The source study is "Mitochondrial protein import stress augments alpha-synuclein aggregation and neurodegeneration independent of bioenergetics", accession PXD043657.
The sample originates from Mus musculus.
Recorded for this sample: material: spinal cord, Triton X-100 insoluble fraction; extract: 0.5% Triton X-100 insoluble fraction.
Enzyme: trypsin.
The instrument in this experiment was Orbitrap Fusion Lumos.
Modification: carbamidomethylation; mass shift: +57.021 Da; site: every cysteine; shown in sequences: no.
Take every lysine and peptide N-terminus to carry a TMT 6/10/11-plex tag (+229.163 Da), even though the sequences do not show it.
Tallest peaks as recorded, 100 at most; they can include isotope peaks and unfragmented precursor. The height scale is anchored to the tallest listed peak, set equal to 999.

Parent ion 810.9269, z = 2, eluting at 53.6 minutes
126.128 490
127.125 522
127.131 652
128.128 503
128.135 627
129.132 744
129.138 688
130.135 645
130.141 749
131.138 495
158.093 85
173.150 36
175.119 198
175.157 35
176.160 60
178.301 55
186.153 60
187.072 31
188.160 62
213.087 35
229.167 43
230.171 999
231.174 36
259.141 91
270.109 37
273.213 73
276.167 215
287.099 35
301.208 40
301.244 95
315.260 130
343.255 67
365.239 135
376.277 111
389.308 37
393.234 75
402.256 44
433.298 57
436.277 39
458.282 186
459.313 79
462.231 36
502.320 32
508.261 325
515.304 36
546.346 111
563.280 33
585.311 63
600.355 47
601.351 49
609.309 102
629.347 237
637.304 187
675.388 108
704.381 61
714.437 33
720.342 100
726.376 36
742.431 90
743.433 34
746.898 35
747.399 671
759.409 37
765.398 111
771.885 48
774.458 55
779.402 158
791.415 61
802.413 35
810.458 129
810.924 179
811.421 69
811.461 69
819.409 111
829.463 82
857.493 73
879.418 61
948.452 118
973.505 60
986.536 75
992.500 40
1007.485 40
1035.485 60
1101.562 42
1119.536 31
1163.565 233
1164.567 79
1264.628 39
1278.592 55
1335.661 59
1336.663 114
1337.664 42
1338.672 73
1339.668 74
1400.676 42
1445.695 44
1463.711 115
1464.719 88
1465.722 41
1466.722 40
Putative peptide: LDGNLSTQTGETR
Certainty: confident
PTMs: only the fixed ones | Formula: C63[13C]4H114N19[15N]O26 | Monoisotopic mass: 1619.8318 Da | Organism: Mus musculus | Order not shown by the fragments: T7-Q8, G10-E11
Matched peaks: 126.13 -> reporter | 127.13 -> reporter | 127.13 -> reporter | 128.13 -> reporter | 128.14 -> reporter | 129.13 -> reporter | 129.14 -> reporter | 130.14 -> reporter | 130.14 -> reporter | 131.14 -> reporter | 158.09 -> y1-NH3 | 175.12 -> y1 | 230.17 -> tag ion | 231.17 -> tag ion M+1 | 259.14 -> y2-NH3 | 276.17 -> y2 | 287.10 -> int(DGN) | 315.26 -> a1 | 343.26 -> b1 | 458.28 -> b2 | 462.23 -> y4 | 515.30 -> b3 | 563.28 -> y5 | 601.35 -> a4 | 629.35 -> b4 | 714.44 -> a5 | 742.43 -> b5 | 743.43 -> b5 M+1 | 802.41 -> prec-NH3^2 | 810.92 -> prec^2 | 811.42 -> prec^2 M+1 | 829.46 -> b6 | 879.42 -> y8 | 992.50 -> y9 | 1163.57 -> y11 | 1164.57 -> y11 M+1 | 1278.59 -> y12